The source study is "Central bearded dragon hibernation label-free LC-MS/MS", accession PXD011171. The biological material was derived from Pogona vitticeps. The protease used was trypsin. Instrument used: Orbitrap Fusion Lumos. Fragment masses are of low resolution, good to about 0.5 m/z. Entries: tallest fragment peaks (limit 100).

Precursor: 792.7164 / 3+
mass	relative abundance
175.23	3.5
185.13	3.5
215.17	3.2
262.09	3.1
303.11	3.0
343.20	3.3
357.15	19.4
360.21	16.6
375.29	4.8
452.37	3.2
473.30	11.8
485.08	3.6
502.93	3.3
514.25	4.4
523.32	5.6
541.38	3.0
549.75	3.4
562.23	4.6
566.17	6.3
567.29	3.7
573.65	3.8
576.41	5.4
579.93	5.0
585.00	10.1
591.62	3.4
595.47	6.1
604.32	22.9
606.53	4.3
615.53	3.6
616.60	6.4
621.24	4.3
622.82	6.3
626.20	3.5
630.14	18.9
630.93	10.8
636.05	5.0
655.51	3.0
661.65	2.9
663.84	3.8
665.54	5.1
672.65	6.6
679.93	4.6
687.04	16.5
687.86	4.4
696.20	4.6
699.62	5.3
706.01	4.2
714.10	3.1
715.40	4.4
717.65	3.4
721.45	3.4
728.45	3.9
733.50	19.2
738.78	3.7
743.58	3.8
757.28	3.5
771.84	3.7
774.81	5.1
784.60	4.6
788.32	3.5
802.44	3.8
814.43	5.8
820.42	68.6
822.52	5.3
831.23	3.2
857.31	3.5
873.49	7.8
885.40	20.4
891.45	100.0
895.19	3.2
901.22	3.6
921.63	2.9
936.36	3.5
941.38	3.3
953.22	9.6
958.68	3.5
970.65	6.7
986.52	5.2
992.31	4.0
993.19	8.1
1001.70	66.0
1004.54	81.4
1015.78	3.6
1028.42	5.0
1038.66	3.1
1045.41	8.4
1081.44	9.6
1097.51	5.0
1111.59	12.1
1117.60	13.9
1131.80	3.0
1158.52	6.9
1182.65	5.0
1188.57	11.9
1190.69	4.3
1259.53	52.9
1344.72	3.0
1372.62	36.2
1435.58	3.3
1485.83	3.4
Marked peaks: 175.23 (y1+); 303.11 (y2+); 360.21 (y3+); 473.30 (y4+); 604.32 (y5+); 733.50 (y6+); 820.42 (y7+); 891.45 (y8+); 1004.54 (y9+); 1117.60 (y10+); 953.22 (y17++); 1001.70 (y18++); 1081.44 (y19++); 215.17 (b2+); 375.29 (b3+); 941.38 (b8+); 1259.53 (b11+); 1372.62 (b12+); 687.04 (b12++); 1485.83 (b13+); 822.52 (b15++); 343.20 (y3-NH3+); 715.40 (y6-H2O+); 802.44 (y7-H2O+); 986.52 (y9-H2O+); 357.15 (b3-H2O+); 1188.57 (y11+ or b10+)
Candidates: {"ITC(+57.02)PPEKDSC(+57.02)AIIASEMLGQR": "99%"}
PTMs: carbamidomethylation on C3 and carbamidomethylation on C10
Chemical formula: C98H166N28O34S3
Precursor error: -0.4 ppm
Bonds covered: 14 of 20
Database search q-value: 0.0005
Protein: Phospholipase A2 inhibitor and Ly6/PLAUR domain-containing protein-like (LOC110089624, A0A6J0VCU1)
Location: 42-62
Species: Pogona vitticeps
Precursor neutral mass: 2375.127 Da
Stretches of unproven order: I1-T2, P5-D8, S9-A11